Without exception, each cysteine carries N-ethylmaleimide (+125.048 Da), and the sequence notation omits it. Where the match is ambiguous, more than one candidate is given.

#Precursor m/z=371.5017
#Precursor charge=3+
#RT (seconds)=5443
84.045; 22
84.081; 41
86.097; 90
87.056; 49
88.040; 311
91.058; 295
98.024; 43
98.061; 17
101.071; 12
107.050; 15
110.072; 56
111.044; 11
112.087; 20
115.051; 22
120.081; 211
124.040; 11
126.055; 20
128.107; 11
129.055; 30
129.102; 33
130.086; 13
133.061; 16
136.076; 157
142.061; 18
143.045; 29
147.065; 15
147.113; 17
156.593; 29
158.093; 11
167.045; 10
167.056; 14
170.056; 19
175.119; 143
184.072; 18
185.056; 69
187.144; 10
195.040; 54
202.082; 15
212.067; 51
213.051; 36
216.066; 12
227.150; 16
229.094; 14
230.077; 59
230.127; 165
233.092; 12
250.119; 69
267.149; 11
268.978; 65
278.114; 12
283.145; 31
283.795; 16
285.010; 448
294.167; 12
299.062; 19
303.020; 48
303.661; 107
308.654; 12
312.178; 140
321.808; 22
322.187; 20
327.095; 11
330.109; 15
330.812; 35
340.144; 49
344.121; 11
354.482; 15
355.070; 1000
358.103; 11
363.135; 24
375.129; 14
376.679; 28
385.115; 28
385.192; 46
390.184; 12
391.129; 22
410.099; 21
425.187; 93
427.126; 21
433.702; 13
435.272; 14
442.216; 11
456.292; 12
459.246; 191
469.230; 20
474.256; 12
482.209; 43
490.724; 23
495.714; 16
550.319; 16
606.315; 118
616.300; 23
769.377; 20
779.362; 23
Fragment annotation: a1 (88.040) | Imm-F (120.081) | y3 (459.246) | y3^2 (230.127) | Imm-Y (136.076) | y1 (175.119) | y2 (312.178) | y4 (606.315) | y4^2 (303.661) | b2 (230.077) | Imm-H (110.072) | b2-H2O (212.067) | Imm-N (87.056) | y5^2 (385.192) | b2-NH3 (213.051) | y2^2 (156.593) | y5-NH3^2 (376.679) | y7-NH3^2 (490.724) | Imm-R-NH3 (112.087) | y5 (769.377) | a2 (202.082) | y6-NH3^2 (433.702) | y2-H2O (294.167) | y1-NH3 (158.093) | b3 (344.121) | b3-NH3 (327.095) | y6^2 (442.216)
Putative IDs:
  DNNYFFHR | 99%
Monoisotopic mass: 1111.4835 Da | Matched intensity: 38% | Residues the ladder does not order: D1-N2

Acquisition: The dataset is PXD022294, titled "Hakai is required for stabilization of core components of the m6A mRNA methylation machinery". The origin of the sample is Drosophila melanogaster. Sample conditions: strain: S2R+; material: cells; genotype: control knockdown (lacZ dsRNA). Protease: trypsin. Peptides were fragmented with HCD and the spectra were recorded on Q Exactive Plus.